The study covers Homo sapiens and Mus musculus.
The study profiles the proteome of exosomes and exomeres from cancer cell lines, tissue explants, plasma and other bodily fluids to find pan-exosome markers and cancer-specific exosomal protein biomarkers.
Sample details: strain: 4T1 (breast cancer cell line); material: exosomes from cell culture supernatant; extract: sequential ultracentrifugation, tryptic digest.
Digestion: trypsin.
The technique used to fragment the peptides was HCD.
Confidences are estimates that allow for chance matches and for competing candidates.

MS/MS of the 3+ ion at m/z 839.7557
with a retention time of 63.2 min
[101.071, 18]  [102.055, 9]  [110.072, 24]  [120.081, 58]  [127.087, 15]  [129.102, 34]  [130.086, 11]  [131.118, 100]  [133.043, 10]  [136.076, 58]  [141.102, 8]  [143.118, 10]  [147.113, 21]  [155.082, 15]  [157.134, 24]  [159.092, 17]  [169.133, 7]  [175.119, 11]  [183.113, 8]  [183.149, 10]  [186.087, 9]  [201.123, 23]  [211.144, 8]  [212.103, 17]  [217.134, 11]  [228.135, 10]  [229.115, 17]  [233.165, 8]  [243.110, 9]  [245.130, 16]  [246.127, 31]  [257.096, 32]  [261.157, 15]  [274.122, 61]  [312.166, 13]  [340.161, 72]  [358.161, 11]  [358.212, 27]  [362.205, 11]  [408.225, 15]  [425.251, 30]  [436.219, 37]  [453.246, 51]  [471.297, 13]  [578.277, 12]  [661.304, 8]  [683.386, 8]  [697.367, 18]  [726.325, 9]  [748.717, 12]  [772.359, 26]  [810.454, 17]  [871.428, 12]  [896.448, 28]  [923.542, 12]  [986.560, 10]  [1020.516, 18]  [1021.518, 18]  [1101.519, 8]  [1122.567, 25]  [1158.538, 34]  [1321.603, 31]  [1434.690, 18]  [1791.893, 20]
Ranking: {"LC(cam)PGGQLPFLLYGTEVH(cam)TDTNK": "high"}
Modified residues: carbamidomethylation on C2 and carbamidomethylation on H17 | Chemical formula: C112H173N29O35S | Calculated monoisotopic mass: 2516.2370 Da | Precursor mass error: +3.3 ppm
Matched peaks:
imm. Q	101.071
imm. E	102.055
imm. H	110.072
imm. F	120.081
int(PG-CO)	127.087
y1-H2O	129.102
y1-NH3	130.086
imm. C(cam)	133.043
imm. Y	136.076
y1	147.113
int(PG)	155.082
int(LP-CO)	183.149
int(GQ)	186.087
int(LP)	211.144
int(PGG)	212.103
int(PF-CO)	217.134
int(GGQ)	243.110
int(PF)	245.130
a2	246.127
y2	261.157
b2	274.122
int(PGGQ)	340.161
int(LPF)	358.212
y3	362.205
y7(2+)	436.219
int(PGGQL)	453.246
int(LPFL)	471.297
y5	578.277
y11(2+)	661.304
y20(3+)	748.717
y6	772.359
y7	871.428
y15(2+)	896.448
y9	1101.519
y20(2+)	1122.567
y10	1158.538
y11	1321.603
y12	1434.690
y15	1791.893